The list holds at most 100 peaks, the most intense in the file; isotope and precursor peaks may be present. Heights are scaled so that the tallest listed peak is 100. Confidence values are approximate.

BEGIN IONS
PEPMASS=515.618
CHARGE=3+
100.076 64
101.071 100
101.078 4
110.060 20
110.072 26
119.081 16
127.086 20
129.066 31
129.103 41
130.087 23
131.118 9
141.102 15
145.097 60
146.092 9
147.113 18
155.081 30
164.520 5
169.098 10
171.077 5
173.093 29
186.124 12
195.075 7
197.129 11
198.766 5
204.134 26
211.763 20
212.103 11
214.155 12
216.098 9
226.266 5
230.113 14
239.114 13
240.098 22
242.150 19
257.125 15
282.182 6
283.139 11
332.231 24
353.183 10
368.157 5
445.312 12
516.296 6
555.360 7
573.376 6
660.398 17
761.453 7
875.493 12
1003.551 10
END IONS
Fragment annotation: {"147.113": "y1", "332.231": "y2", "445.312": "y3", "573.376": "y4", "660.398": "y5", "761.453": "y6", "875.493": "y7", "1003.551": "y8", "173.093": "b2", "129.103": "y1-H2O", "130.087": "y1-NH3", "555.360": "y4-H2O", "155.081": "b2-H2O", "283.139": "b3-H2O", "145.097": "a2", "101.071": "Imm-Q"}
Peptide matches: {"ATQQLQNTSQLK(cam)K": "likely"}

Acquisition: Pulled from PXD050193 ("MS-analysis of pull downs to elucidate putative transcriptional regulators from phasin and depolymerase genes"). Organism of origin: Cupriavidus necator H16. The protease used was trypsin. The spectra were recorded on Q Exactive HF. Where isotope peaks gave a fragment's charge, it was converted to its singly charged m/z.